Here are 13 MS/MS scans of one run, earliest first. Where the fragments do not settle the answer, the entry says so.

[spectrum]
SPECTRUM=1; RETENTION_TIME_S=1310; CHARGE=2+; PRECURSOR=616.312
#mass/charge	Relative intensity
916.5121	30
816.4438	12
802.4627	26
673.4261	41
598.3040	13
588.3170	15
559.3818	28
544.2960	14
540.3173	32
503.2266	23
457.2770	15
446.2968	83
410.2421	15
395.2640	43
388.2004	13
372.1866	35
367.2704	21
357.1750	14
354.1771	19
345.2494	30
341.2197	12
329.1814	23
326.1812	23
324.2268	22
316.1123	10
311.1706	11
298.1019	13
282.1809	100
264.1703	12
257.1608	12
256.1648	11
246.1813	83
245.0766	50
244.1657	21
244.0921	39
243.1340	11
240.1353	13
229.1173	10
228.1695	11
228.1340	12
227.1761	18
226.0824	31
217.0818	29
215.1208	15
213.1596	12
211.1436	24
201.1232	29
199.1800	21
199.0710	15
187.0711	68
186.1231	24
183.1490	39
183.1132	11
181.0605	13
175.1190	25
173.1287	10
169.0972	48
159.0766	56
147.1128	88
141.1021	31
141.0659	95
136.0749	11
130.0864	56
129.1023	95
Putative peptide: ADENENITVVK
Confidence in the match: confident
Peak labels: y1-H2O = 129.10, y1 = 147.11, y2 = 246.18, y4 = 446.30, b2 = 187.07, a2 = 159.08, y1-NH3 = 130.09, y6 = 673.43, y3 = 345.25, y8 = 916.51, y5 = 559.38, y7 = 802.46, int NIT = 329.18, int ENI = 357.18, b3-H2O = 298.10, y2-H2O = 228.17, int NIT-H2O = 311.17, b3 = 316.11

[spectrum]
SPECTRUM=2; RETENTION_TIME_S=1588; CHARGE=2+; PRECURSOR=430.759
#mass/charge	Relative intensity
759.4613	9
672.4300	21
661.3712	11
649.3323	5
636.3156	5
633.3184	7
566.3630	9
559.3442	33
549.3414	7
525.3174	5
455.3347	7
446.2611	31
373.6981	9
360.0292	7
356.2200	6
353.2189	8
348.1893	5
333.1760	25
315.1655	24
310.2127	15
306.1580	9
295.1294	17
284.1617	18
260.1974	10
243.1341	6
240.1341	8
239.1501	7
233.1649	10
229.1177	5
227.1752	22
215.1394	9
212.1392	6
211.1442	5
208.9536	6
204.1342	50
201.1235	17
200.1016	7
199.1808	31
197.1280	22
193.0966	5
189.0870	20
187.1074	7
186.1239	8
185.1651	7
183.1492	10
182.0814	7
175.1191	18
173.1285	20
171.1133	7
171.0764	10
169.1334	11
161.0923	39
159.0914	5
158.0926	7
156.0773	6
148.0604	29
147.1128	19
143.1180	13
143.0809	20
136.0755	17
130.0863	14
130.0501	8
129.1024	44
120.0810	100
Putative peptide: TSLLLEGK
Confidence in the match: confident
Peak labels: y2 = 204.13, y1-H2O = 129.10, a2 = 161.09, y5 = 559.34, y4 = 446.26, y3 = 333.18, y3-H2O = 315.17, y6 = 672.43, b2 = 189.09, y1 = 147.11, b3-H2O = 284.16, y1-NH3 = 130.09, b2-H2O = 171.08, y7 = 759.46, y2-H2O = 186.12, y2-NH3 = 187.11, int LLE = 356.22

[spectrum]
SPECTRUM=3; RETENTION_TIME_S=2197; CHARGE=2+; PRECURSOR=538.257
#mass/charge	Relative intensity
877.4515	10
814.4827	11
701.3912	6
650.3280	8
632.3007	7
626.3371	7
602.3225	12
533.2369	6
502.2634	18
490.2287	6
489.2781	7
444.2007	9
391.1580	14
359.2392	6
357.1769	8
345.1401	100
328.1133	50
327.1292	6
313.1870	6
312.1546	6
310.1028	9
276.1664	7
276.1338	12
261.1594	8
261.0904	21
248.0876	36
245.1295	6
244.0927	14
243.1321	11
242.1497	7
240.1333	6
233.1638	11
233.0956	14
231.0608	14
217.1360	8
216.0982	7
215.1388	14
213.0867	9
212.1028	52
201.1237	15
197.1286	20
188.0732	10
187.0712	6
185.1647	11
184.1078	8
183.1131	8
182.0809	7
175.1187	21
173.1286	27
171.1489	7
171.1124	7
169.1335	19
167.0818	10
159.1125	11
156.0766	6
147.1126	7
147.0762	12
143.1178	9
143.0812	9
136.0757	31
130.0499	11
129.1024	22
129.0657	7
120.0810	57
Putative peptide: AAVDAGFVPND
Confidence in the match: confident
Peak labels: y3 = 345.14, F immonium = 120.08, y3-NH3 = 328.11, y2 = 248.09, int DAG = 244.09, int DAGF = 391.16, y2-NH3 = 231.06, int AGF = 276.13, b2 = 143.08, b4 = 357.18, b7 = 632.30, b3 = 242.15, y3-H2O = 327.13

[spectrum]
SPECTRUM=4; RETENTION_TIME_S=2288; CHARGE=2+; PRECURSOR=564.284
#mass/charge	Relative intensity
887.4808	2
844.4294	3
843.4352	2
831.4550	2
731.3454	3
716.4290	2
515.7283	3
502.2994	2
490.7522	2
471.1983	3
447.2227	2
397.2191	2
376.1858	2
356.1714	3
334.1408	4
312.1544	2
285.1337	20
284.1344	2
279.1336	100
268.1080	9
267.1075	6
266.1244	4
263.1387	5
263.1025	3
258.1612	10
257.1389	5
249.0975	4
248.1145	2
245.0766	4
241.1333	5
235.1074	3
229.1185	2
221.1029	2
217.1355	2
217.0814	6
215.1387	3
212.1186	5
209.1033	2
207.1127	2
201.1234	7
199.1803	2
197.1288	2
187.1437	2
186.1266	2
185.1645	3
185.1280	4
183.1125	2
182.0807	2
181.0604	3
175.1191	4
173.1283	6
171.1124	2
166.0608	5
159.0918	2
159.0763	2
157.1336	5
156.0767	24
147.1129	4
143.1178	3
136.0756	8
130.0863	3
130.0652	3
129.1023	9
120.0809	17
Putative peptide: FHADFLLQH
Confidence in the match: confident
Peak labels: y1 = 156.08, b2 = 285.13, F immonium = 120.08, y2-NH3 = 267.11, a2 = 257.14, int ADF = 334.14, y2-H2O = 266.12, b6 = 731.35, b4 = 471.20, b3 = 356.17, b7 = 844.43, y7 = 843.44, int FLLQ = 502.30, int ADFL = 447.22, y8++ = 490.75, y2 = 284.13, y3 = 397.22, int DFL = 376.19

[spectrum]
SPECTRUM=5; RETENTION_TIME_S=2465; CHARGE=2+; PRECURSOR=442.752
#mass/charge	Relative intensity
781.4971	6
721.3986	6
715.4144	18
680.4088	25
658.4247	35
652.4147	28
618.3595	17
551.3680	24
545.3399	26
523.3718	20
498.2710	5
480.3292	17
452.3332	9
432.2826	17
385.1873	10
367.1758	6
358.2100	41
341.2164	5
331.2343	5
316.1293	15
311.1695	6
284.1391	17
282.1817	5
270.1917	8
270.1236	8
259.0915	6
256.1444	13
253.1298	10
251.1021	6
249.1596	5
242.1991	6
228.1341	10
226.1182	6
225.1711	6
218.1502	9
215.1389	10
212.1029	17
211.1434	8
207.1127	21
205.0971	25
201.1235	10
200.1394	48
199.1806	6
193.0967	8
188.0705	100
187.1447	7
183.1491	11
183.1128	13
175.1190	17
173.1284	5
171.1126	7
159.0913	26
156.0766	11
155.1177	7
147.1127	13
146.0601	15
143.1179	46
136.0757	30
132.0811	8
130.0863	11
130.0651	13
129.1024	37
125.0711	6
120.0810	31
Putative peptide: RIPLAEW
Confidence in the match: likely
Peak labels: a6 = 652.41, W immonium = 159.09, b6 = 680.41, y1 = 205.10, b5 = 551.37, a5 = 523.37, b4 = 480.33, y2-H2O = 316.13, a4 = 452.33, b2 = 270.19, a2 = 242.20

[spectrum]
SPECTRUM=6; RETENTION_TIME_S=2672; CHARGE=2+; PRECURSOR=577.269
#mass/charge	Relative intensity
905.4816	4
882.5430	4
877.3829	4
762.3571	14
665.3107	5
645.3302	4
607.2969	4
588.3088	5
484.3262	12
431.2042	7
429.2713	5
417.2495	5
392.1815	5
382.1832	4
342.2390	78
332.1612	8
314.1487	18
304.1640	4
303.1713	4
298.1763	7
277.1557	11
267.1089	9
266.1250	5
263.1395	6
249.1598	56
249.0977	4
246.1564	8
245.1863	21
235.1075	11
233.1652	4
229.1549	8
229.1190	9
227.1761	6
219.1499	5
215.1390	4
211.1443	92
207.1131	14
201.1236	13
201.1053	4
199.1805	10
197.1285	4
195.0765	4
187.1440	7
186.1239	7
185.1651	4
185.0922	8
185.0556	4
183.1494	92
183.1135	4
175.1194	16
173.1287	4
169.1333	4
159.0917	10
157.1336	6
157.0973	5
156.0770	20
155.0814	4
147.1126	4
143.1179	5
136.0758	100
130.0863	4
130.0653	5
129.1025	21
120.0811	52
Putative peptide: YLDPSFFQH
Confidence in the match: likely
Peak labels: Y immonium = 136.08, a2 = 249.16, F immonium = 120.08, y1 = 156.08, int PSF-H2O = 314.15, y6 = 762.36, b2 = 277.16, y2-NH3 = 267.11, int PSF = 332.16, y3 = 431.20, y2-H2O = 266.13, b3 = 392.18, y5 = 665.31, y7 = 877.38

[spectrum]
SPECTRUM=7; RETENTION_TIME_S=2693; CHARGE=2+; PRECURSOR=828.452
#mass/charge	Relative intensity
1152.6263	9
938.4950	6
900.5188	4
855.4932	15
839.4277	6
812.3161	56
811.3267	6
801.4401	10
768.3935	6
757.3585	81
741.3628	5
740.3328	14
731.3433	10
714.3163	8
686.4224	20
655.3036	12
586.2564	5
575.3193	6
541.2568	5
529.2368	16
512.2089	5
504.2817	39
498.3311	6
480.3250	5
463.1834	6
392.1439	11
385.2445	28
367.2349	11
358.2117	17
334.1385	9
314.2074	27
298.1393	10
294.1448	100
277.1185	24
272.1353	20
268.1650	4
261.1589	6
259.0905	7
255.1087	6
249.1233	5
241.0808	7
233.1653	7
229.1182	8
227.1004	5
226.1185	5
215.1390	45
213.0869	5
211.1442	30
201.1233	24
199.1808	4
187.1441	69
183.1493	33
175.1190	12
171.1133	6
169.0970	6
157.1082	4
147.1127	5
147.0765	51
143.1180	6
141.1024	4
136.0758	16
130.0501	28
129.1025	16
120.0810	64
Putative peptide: TIVAINKDPEAPIFQ
Confidence in the match: confident
Peak labels: y2 = 294.14, a2 = 187.14, F immonium = 120.08, y1 = 147.08, b2 = 215.14, y4 = 504.28, int PI-CO = 183.15, int PI = 211.14, b4 = 385.24, y1-NH3 = 130.05, b3 = 314.21, y2-NH3 = 277.12, int PIF = 358.21, b8 = 855.49, b4-H2O = 367.23, int PEA = 298.14, b11 = 1152.63, int IF-CO = 233.17, y5 = 575.32, int VA-CO = 143.12, int IF = 261.16, int VA = 171.11, int AP = 169.10, b5 = 498.33, int DP = 213.09, int PE = 227.10, int AP-CO = 141.10

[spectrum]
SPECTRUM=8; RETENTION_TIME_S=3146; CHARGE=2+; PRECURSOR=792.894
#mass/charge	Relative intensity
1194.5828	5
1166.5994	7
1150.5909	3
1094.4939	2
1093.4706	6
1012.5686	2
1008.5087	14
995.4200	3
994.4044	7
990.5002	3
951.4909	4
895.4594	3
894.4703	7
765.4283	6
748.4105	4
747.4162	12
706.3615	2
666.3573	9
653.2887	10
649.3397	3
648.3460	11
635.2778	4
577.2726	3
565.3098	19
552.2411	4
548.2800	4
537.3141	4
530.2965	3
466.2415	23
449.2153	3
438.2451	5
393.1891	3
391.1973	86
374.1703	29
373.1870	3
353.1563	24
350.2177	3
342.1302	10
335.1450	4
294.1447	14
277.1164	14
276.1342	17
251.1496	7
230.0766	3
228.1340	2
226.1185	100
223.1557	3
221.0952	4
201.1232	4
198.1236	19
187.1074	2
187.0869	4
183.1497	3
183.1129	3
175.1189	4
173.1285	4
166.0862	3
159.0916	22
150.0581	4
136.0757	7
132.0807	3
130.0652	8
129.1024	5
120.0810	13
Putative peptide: TNHLVTVEGGWPQF
Confidence in the match: confident
Peak labels: int PQ = 226.12, y3 = 391.20, y3-NH3 = 374.17, b3 = 353.16, b4 = 466.24, W immonium = 159.09, b5 = 565.31, int PQ-CO = 198.12, y2-H2O = 276.13, y2 = 294.14, b10 = 1008.51, y2-NH3 = 277.12, F immonium = 120.08, b7-H2O = 747.42, b6-H2O = 648.35, b6 = 666.36, b8 = 894.47, int HL = 251.15, a11 = 1166.60, b7 = 765.43, b11 = 1194.58, a4 = 438.25, int VT = 201.12, int VT-CO = 173.13, b3-H2O = 335.15, b5-NH3 = 548.28, b9 = 951.49, a5 = 537.31, b4-NH3 = 449.22, y1 = 166.09, b10-H2O = 990.50, int HLV = 350.22, int VT-H2O = 183.11, int HL-CO = 223.16, y4 = 577.27, y3-H2O = 373.19

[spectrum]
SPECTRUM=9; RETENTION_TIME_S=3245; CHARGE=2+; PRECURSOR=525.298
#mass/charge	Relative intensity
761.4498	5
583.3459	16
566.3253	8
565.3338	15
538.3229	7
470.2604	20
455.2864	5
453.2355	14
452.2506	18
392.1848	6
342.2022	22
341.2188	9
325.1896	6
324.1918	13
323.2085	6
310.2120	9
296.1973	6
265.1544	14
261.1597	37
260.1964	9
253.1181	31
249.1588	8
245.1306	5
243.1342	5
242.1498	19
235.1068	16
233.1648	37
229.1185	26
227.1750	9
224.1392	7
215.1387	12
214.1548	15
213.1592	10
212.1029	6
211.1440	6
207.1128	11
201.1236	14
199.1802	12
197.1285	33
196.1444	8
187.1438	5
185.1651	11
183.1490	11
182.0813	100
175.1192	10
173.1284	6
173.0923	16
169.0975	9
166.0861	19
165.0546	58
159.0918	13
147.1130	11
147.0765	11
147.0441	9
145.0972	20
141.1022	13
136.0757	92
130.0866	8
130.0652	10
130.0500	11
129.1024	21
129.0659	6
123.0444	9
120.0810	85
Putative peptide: QIVEILTAY
Confidence in the match: confident
Peak labels: y1 = 182.08, Y immonium = 136.08, y2 = 253.12, int IVE = 342.20, b4 = 470.26, b2 = 242.15, b4-H2O = 452.25, y2-H2O = 235.11, b5 = 583.35, b5-H2O = 565.33, a2 = 214.15, b4-NH3 = 453.24, b3-NH3 = 324.19, b3 = 341.22, b2-H2O = 224.14, b3-H2O = 323.21, int IVEI = 455.29

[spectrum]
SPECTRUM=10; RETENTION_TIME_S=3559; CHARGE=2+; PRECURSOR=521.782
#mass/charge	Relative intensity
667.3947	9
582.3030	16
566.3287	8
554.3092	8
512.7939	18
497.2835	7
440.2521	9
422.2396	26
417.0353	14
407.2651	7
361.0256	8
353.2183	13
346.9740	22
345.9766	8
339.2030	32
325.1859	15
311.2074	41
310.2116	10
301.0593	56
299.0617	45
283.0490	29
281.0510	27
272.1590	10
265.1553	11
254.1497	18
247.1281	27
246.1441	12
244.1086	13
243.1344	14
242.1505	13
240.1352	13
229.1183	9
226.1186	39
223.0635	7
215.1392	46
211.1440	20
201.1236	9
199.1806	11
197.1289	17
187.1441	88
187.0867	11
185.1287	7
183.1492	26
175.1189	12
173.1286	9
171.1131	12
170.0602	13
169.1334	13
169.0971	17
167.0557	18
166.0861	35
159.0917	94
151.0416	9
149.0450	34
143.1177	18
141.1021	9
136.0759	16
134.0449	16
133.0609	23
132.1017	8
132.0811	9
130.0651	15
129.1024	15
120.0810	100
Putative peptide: LGWPAGITLD
Confidence in the match: possible
Peak labels: W immonium = 159.09, y2 = 247.13, a2 = 143.12, y1 = 134.04, b6 = 582.30, b2 = 171.11, y2-H2O = 229.12, a6 = 554.31

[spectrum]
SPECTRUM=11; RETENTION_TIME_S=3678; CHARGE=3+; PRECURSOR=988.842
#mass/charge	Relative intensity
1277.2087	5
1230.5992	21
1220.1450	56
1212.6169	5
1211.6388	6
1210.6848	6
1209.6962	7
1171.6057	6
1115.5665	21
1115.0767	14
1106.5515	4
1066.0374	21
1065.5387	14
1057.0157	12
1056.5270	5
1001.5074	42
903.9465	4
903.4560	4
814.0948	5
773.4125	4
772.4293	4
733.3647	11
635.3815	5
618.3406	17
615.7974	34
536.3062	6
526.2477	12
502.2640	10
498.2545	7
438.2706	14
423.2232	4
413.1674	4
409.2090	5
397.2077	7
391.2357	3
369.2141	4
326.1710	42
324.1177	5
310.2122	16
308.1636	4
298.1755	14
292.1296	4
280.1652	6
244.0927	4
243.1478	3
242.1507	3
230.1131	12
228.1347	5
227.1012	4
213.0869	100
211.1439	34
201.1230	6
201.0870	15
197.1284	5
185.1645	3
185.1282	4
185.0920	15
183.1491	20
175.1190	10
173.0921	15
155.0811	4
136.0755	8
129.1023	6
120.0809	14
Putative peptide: AEPDLPLVQPVFITVDPERDDVAAMAR
Confidence in the match: probable
Peak labels: y22++ = 1220.15, int PDL = 326.17, y18++ = 1001.51, y11++ = 615.80, y19++ iso1 = 1066.04, y11 = 1230.60, y6 = 618.34, int PLV = 310.21, a2 = 173.09, b2 = 201.09, F immonium = 120.08, y19++ = 1065.54, int PLVQ = 438.27, y20++ = 1115.08, y19-NH3++ = 1057.02, b5 = 526.25, y7 = 733.36, y1 = 175.12, a5 = 498.25, y21++ = 1171.61, int PDLPL = 536.31, y22-NH3++ = 1211.64, int PDLPLV = 635.38, y19-H2O++ = 1056.53, int PDLP = 423.22, y16++ = 903.46, y20-NH3++ = 1106.55, b4 = 413.17, int VAA = 242.15

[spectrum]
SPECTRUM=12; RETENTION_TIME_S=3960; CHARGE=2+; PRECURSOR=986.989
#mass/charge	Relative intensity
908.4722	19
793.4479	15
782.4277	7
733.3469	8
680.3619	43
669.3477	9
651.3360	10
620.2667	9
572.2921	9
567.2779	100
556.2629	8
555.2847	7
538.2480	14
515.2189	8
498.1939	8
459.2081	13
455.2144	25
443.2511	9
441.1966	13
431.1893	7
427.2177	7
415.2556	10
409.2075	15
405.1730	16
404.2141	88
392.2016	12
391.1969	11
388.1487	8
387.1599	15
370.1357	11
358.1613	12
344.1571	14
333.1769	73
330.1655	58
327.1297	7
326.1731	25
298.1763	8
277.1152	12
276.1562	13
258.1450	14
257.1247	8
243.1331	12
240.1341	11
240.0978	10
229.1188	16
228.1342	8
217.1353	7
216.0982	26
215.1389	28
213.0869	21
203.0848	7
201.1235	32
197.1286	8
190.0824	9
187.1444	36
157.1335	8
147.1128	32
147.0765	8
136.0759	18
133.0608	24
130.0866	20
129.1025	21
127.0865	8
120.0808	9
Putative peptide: TIDIEPDIETLLSQQSGN
Confidence in the match: confident
Peak labels: b3 = 330.17, a2 = 187.14, b2 = 215.14, int DIEP = 455.21, int PDI = 326.17, y1 = 133.06, y4 = 405.17, y4-H2O = 387.16, int SQQ = 344.16, int DIET = 459.21, int DIE = 358.16, y3 = 277.12, a4 = 415.26, b6-H2O = 651.34, y2 = 190.08, b6 = 669.35, b5 = 572.29, y6 = 620.27, b4 = 443.25, y5-H2O = 515.22, y4-NH3 = 388.15, y7 = 733.35, int PDIET = 556.26, b2-H2O = 197.13, int SQQS = 431.19

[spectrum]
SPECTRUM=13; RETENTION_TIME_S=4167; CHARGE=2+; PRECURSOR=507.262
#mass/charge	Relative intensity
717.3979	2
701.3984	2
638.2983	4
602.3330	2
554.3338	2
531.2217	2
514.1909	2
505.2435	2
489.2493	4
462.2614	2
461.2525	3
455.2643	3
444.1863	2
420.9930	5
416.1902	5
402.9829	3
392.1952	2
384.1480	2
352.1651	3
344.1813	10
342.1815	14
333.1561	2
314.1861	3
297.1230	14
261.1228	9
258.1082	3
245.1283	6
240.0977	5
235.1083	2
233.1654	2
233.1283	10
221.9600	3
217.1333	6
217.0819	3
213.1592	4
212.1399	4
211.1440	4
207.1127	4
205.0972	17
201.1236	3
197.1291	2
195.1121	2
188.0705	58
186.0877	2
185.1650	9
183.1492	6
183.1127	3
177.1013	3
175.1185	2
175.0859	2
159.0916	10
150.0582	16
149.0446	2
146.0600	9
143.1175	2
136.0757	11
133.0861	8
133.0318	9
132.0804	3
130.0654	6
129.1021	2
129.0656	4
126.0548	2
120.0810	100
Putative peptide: LVYPPFFM
Confidence in the match: likely
Peak labels: F immonium = 120.08, y1 = 150.06, y2 = 297.12, int PPF = 342.18, Y immonium = 136.08, a2 = 185.17, b2 = 213.16, int PPFF = 489.25, y5 = 638.30, b4-H2O = 455.26, y3 = 444.19, b6 = 717.40, int YPPF = 505.24, int PFF = 392.20

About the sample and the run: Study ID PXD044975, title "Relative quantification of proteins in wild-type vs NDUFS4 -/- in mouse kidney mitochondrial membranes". Material from Mus musculus was analysed. Proteolysis was carried out with trypsin. For these measurements the instrument was Q Exactive HF and fragmentation was done by HCD.